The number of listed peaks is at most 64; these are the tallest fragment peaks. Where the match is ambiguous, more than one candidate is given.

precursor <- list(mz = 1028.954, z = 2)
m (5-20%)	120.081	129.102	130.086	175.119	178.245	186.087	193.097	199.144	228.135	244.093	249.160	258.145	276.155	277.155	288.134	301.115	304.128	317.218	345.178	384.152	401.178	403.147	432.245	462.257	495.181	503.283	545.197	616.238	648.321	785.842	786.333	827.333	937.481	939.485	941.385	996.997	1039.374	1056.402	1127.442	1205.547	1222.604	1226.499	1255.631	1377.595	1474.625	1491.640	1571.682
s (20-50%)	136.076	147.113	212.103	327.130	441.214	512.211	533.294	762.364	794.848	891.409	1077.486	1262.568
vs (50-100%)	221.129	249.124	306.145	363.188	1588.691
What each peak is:
y1 147.113
y2 276.155
y3 363.188
y4 462.257
y5 533.294
y6 648.321
y7 762.364
y8 891.409
y9 1077.486
y10 1205.547
y11 1262.568
y12 1377.595
y13 1491.640
y14 1588.691
y14^2 794.848
b2 249.124
b3 306.145
y1-H2O 129.102
y1-NH3 130.086
y2-H2O 258.145
y3-H2O 345.178
y14-H2O^2 785.842
y14-NH3^2 786.333
b3-H2O 288.134
a2 221.129
int GQ 186.087
int PN 212.103
int EN 244.093
int DGQ 301.115
int PND 327.130
int PNDG 384.152
int PNDGQ 512.211
int WEND 545.197
immonium F 120.081
immonium Y 136.076
Candidates, best first:
1. TFGYPNDGQWENDAVSEK [good]
Modifications: none
Formula: C90H125N23O33
Theoretical neutral mass: 2055.8810 Da
Matched intensity: 78%
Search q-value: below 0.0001
Precursor neutral mass: 2055.893 Da
Residues the ladder does not order: T1-F2

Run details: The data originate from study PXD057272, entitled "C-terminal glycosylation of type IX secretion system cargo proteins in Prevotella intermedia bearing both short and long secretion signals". Organism(s): Prevotella intermedia ATCC 25611 = DSM 20706. Sample details: strain: ATCC 25611; medium: brain-heart infusion and tryptic soy broth with hemin, vitamin K and cysteine; time: 24 h growth. Protein digestion was performed with trypsin. The measurements were made on Orbitrap Fusion Lumos.